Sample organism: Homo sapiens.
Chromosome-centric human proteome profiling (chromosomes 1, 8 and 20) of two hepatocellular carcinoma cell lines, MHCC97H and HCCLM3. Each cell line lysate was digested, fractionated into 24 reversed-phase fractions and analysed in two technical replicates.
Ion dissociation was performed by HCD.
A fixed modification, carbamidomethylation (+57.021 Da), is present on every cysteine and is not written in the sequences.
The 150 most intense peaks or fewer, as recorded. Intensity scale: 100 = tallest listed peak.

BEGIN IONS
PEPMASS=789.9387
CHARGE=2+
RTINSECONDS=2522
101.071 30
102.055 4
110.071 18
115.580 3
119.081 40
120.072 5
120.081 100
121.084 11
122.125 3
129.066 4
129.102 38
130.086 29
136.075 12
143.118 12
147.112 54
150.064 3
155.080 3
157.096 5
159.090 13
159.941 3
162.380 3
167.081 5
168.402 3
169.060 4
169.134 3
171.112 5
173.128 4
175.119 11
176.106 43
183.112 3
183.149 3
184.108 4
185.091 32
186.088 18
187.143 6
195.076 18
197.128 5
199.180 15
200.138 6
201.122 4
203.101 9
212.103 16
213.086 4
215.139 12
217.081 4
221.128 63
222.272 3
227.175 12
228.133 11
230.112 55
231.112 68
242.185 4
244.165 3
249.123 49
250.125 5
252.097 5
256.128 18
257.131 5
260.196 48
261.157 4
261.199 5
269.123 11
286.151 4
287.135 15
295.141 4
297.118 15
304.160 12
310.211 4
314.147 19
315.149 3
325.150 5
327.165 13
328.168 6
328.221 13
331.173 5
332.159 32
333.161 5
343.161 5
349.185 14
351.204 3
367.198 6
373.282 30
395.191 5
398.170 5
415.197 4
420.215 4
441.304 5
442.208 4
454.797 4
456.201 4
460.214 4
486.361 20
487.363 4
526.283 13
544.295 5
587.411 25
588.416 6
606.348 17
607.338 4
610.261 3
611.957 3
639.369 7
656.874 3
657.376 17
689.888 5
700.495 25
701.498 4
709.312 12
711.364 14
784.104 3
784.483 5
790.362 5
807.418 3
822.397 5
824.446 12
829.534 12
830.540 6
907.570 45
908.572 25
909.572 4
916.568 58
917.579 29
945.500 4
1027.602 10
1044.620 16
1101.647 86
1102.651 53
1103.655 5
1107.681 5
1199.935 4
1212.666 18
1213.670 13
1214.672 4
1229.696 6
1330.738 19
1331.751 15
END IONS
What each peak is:
101.071	imm. Q
102.055	imm. E
120.081	imm. F
121.084	imm. F isotope
129.102	y(1)-18
130.086	y(1)-17
147.112	y(1)
185.091	int. TT-18
186.088	int. QG
187.143	int. LT-28
197.128	int. LT-18
199.180	int. LL-28
203.101	int. TT
212.103	int. TQ-18
215.139	int. LT
217.081	int. SE
221.128	a(2)
227.175	int. LL
230.112	int. TQ
231.112	b(2)-18
242.185	y(2)-18
249.123	b(2)
250.125	b(2) isotope
260.196	y(2)
261.199	y(2) isotope
269.123	int. TQG-18
287.135	int. TQG
310.211	int. LTL-18
314.147	int. QGQ
315.149	int. QGQ isotope
328.221	int. LTL
332.159	b(3)-18
333.161	b(3)-18 isotope
373.282	y(3)
441.304	int. LTLL
460.214	b(4)-18
486.361	y(4)
487.363	y(4) isotope
587.411	y(5)
588.416	y(5) isotope
606.348	y(11)-18^2
656.874	y(12)-18^2
700.495	y(6)
701.498	y(6) isotope
829.534	y(7)
830.540	y(7) isotope
916.568	y(8)
917.579	y(8) isotope
1027.602	y(9)-17
1044.620	y(9)
1101.647	y(10)
1102.651	y(10) isotope
1103.655	y(10) 2nd isotope
1212.666	y(11)-17
1213.670	y(11)-17 isotope
1214.672	y(11)-17 2nd isotope
1229.696	y(11)
1330.738	y(12)
1331.751	y(12) isotope
Potential peptides:
1) FTTQGQSELTLLLK, very strong
Modifications: none | Molecular formula: C71H119N17O23 | Precursor mass error: -2.3 ppm | Intensity explained: 67%